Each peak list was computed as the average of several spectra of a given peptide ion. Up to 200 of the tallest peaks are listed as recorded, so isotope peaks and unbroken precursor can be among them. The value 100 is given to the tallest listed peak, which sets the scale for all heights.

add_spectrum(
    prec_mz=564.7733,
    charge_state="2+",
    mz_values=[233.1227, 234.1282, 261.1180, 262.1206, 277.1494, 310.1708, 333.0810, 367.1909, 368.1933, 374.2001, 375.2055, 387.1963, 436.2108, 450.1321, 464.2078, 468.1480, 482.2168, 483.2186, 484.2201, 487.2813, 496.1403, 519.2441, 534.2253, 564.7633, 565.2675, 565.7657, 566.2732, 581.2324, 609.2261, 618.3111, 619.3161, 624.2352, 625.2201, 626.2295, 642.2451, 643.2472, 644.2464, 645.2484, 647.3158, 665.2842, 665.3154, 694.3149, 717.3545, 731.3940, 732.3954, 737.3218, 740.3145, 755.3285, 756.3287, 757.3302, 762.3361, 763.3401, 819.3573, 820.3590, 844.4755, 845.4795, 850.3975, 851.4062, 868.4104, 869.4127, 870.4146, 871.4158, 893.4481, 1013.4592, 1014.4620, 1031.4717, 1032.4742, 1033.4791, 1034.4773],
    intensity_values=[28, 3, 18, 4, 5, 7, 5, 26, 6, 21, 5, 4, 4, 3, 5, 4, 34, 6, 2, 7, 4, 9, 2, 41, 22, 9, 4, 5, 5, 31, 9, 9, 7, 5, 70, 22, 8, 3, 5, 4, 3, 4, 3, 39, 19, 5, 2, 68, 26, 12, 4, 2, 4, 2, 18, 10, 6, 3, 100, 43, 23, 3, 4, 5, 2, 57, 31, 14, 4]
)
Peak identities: y2 at 310.1708, y3 at 367.1909, y4 at 482.2168, y5 at 642.2451, y6 at 755.3285, y7 at 868.4104, y8 at 1031.4717, b2 at 261.1180, b3 at 374.2001, b4 at 487.2813, b5 at 647.3158, b6 at 762.3361, b7 at 819.3573, y4-H2O at 464.2078, y5-NH3 at 625.2201, a2 at 233.1227, a5 at 619.3161, prec^2 at 564.7633, internal YL at 277.1494, internal C[+57.0215]N[+0.9840]G at 333.0810, internal LIC[+57.0215] at 387.1963, internal C[+57.0215]N[+0.9840]GY at 496.1403, a2+i at 234.1282, b2+i at 262.1206, y3+i at 368.1933, b3+i at 375.2055, y4+i at 483.2186, y4+2i at 484.2201, prec^2+i at 565.2675, prec^2+2i at 565.7657, prec^2+3i at 566.2732, y5-NH3+i at 626.2295, y5+i at 643.2472, y5+2i at 644.2464, y5+3i at 645.2484, y6+i at 756.3287, y6+2i at 757.3302, b6+i at 763.3401, b7+i at 820.3590, y7+i at 869.4127, y7+2i at 870.4146, y7+3i at 871.4158, y8+i at 1032.4742, y8+2i at 1033.4791, y8+3i at 1034.4773
Proposed peptide: PYLIC[+57.0215]N[+0.9840]GYK
Est. probability: 0.99
Alternatives: none
Calculated monoisotopic mass: 1127.5321 Da
Bonds covered: 7 of 8
Residues whose order the peaks leave open: Y8-K9

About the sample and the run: Sample species: Zea mays. For these spectra the fragmentation method was CID.